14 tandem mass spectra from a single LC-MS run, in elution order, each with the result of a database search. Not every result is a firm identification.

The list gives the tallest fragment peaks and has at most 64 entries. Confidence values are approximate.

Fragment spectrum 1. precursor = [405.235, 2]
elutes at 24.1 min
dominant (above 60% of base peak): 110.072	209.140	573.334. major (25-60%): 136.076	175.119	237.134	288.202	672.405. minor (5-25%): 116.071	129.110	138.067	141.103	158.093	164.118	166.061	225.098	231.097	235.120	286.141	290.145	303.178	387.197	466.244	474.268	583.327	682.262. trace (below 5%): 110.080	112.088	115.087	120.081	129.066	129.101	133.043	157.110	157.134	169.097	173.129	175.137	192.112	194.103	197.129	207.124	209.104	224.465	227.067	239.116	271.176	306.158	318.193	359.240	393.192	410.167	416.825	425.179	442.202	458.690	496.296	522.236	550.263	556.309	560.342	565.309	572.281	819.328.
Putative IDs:
  HVVGEIR (85%)
Modifications: none | Molecular formula: C35H60N12O10 | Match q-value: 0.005 | From protein: Galactokinase (GALK1, P51570) | Protein's organism: Homo sapiens | Neutral mass: 808.455 Da
Marked peaks:
mz,ion
110.072,imm H
112.088,imm R-NH3
157.110,y1-H2O
158.093,y1-NH3
175.119,y1
209.140,a2
237.134,b2
271.176,y2-NH3
286.141,internal VGE
288.202,y2
318.193,b3-H2O
474.268,y4
556.309,y5-NH3
573.334,y5
672.405,y6
Probably co-isolated: GAPAPHC(cam)EMSR [z=3] - b2 129.066, y3 393.192, y4 522.236, y5 682.262, y6 819.328

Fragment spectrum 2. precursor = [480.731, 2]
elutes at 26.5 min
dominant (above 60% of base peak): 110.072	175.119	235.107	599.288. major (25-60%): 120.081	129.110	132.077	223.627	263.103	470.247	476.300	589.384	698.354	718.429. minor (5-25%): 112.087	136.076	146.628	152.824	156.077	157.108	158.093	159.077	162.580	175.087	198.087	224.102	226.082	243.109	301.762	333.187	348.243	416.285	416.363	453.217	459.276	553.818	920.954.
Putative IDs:
  DFVEHSAR (90%)
Modifications: none | Molecular formula: C41H61N13O14 | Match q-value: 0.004 | From protein: Phosphoenolpyruvate carboxykinase [GTP], mitochondrial (PCK2, Q16822) | Protein's organism: Homo sapiens | Neutral mass: 959.447 Da
Marked peaks:
mz,ion
110.072,imm H
112.087,imm R-NH3
120.081,imm F
157.108,y1-H2O
158.093,y1-NH3
159.077,internal SA
175.119,y1
235.107,a2
263.103,b2
333.187,y3
453.217,y4-NH3
470.247,y4
599.288,y5
698.354,y6

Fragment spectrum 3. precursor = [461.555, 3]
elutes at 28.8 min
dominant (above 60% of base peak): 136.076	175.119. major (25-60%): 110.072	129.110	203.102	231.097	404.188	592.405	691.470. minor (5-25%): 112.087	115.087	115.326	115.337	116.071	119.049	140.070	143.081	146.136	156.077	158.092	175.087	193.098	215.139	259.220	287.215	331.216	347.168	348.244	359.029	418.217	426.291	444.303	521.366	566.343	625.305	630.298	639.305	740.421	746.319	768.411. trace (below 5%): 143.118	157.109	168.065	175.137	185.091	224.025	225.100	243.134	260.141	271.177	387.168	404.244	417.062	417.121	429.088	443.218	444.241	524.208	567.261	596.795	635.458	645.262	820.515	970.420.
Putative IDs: no peptide assigned
Neutral mass: 1381.643 Da

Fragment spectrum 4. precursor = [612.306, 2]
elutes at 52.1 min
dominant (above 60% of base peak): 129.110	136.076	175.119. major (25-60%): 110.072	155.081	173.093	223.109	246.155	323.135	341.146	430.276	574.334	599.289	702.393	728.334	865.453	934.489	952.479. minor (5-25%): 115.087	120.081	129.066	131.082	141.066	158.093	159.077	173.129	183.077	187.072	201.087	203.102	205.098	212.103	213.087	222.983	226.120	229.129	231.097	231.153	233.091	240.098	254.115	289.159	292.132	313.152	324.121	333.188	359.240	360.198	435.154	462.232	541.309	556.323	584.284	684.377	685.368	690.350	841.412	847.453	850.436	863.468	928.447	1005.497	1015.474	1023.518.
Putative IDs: no confident match
Neutral mass: 1222.597 Da

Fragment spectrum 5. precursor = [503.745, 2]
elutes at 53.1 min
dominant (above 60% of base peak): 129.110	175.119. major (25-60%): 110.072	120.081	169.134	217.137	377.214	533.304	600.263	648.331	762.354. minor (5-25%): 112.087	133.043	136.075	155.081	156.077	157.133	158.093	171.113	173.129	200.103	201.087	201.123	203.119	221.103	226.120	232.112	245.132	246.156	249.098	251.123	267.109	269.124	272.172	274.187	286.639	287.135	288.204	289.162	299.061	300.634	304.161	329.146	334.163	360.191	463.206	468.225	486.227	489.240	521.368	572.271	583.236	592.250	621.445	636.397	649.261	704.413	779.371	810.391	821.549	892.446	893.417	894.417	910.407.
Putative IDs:
  LMLC(cam)AENR (80%)
Neutral mass: 1005.475 Da
Marked peaks:
mz,ion
112.087,imm R-NH3
133.043,imm C(cam)
158.093,y1-NH3
175.119,y1
217.137,a2
245.132,b2
289.162,y2
489.240,y4
649.261,y5
762.354,y6

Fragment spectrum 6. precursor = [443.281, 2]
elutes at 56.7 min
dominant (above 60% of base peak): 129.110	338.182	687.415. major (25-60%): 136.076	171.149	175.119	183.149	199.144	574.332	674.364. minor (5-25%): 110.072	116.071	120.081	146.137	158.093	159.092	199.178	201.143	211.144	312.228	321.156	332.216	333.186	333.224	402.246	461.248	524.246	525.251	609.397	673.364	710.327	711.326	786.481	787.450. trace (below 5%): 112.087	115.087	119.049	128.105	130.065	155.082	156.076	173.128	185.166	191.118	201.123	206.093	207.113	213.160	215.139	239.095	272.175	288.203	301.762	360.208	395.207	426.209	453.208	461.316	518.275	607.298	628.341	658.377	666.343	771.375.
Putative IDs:
  LVVITQGR (35%)
Neutral mass: 884.547 Da
Marked peaks:
mz,ion
112.087,imm R-NH3
158.093,y1-NH3
175.119,y1
185.166,a2
213.160,b2
312.228,b3
461.248,y4
574.332,y5

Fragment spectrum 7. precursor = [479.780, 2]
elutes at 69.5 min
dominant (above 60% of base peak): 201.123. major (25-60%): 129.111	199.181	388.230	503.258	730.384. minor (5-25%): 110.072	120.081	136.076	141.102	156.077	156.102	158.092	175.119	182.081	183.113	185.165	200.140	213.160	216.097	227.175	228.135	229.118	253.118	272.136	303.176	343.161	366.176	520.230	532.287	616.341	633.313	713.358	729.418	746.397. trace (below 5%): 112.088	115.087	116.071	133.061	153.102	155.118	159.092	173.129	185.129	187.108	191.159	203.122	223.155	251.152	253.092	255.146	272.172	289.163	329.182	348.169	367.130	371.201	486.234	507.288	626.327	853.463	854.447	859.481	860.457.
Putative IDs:
  VLLLC(cam)NAR (80%)
Neutral mass: 957.545 Da
Marked peaks:
mz,ion
112.088,imm R-NH3
158.092,y1-NH3
175.119,y1
185.165,a2
213.160,b2
520.230,y4
633.313,y5
746.397,y6
859.481,y7

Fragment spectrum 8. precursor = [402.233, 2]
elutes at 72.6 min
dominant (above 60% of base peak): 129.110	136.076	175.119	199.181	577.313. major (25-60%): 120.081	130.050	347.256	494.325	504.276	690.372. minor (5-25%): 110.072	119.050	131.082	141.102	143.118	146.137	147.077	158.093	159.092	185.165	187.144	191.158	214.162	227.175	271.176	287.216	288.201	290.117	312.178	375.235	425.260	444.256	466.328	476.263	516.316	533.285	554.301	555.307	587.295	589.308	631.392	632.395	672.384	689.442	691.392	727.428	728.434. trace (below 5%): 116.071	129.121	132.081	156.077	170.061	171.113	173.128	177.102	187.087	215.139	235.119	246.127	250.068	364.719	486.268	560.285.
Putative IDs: unassigned
Neutral mass: 802.451 Da

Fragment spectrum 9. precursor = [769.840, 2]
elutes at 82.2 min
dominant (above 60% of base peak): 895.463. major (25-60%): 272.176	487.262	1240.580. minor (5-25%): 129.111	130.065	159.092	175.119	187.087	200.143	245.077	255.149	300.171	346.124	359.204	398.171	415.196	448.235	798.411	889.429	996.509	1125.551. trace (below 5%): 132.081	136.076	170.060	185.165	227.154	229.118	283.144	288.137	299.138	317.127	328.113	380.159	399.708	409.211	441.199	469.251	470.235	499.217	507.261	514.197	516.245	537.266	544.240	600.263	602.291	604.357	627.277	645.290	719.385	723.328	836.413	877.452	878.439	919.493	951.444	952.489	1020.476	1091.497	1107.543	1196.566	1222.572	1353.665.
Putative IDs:
  MGQMAMGGAMGINNR (45%)
Neutral mass: 1537.665 Da
Marked peaks:
mz,ion
175.119,y1
317.127,b3
889.429,y9
1020.476,y10
1091.497,y11
1222.572,y12

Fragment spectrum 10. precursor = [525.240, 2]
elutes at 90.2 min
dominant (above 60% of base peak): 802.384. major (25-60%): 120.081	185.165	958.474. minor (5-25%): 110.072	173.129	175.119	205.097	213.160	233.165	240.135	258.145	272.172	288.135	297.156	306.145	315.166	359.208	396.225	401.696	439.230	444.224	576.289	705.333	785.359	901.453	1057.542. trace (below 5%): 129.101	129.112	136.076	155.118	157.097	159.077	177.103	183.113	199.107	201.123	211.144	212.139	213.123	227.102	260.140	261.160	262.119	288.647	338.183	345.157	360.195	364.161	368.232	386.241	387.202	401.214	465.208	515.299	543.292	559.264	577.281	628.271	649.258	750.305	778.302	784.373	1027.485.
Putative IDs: unidentified
Neutral mass: 1048.465 Da

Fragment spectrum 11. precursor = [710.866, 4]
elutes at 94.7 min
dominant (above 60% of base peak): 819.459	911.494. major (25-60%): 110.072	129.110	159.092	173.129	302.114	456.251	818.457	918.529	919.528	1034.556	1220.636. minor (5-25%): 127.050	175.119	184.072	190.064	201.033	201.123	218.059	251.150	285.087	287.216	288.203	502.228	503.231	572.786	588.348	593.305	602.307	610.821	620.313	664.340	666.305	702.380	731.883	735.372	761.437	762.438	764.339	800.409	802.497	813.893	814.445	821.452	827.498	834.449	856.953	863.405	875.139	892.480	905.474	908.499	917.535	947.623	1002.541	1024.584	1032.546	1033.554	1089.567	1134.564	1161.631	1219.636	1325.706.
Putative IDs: not identified
Neutral mass: 2839.435 Da

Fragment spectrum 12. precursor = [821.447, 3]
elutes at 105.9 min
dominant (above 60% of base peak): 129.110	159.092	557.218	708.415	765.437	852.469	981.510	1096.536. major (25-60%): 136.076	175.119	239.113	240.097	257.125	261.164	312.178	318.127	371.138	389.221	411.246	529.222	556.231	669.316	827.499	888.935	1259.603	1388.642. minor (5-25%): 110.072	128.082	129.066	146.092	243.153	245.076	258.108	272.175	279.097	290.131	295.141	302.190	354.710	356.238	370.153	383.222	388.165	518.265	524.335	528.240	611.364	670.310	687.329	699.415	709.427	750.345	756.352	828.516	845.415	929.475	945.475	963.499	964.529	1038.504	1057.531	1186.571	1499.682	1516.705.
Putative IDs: no peptide assigned
Neutral mass: 2461.319 Da

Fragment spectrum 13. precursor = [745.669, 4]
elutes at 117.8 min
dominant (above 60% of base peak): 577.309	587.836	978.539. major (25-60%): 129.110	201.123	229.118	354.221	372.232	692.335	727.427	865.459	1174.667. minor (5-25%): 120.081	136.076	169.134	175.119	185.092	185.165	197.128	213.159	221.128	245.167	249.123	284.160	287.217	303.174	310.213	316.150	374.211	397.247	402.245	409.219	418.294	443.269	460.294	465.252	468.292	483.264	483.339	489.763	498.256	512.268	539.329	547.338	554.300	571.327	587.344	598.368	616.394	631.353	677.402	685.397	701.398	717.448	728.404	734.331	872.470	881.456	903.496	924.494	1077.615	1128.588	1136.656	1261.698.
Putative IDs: no reliable match
Neutral mass: 2978.647 Da

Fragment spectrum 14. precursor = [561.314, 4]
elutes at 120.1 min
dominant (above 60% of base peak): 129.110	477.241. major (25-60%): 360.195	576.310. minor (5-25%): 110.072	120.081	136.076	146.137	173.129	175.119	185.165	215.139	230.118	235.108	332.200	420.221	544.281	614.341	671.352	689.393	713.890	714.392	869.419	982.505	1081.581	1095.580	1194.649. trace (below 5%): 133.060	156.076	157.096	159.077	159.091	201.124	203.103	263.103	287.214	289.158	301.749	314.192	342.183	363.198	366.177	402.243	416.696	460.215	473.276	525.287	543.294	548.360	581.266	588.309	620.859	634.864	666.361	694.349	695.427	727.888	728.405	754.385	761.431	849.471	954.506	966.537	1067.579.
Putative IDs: unknown
Neutral mass: 2241.227 Da

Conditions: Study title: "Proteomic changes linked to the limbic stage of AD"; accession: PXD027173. The sample derives from Homo sapiens. Cryostat sections lysed in SDS/DTT, alkylated, ethanol precipitated; lysines chemically acetylated with NAS-d3 for global/acetylome, or Fe(III)-IMAC phosphopeptide enrichment; tryptic digestion; nanoLC C18 on Q Exactive HF-X, top20 or top15 DDA. Sample conditions: material: brain tissue, entorhinal cortex; clinical group: Alzheimer's disease (Braak stage III-IV); extract: NAS-d3 chemical acetylation, unenriched peptides (global proteome and acetylome). The protease used was trypsin. The fragmentation method was HCD.